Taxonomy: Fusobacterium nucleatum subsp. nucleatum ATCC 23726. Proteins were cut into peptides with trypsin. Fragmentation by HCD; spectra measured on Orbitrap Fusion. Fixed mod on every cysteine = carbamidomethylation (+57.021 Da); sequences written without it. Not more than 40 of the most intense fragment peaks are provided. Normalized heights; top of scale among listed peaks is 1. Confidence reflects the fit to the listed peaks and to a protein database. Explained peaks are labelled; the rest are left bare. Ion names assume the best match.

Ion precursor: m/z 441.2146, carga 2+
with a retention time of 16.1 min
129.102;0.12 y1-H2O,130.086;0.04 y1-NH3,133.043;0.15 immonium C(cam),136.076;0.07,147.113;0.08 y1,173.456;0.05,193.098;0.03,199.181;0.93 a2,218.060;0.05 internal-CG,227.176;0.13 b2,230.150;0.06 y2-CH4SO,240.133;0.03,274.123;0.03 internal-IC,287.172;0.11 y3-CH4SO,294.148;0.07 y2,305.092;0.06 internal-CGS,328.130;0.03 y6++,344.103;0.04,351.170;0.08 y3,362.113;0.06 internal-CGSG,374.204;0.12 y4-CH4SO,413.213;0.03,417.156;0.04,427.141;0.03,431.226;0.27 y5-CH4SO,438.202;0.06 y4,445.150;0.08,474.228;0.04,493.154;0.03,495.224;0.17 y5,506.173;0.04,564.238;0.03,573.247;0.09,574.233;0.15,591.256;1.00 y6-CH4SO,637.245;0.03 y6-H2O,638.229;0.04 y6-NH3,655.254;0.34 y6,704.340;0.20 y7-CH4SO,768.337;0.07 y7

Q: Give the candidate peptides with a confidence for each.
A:
1. IICGSGM[Oxidation]K, firm

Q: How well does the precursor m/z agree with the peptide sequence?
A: Theory gives m/z 441.2146; the error is then 0.0 ppm.

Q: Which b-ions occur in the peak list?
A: b2.

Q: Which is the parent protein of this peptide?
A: Acetyl-CoA C-acetyltransferase (atoB, D5RE94), residues 86 to 93.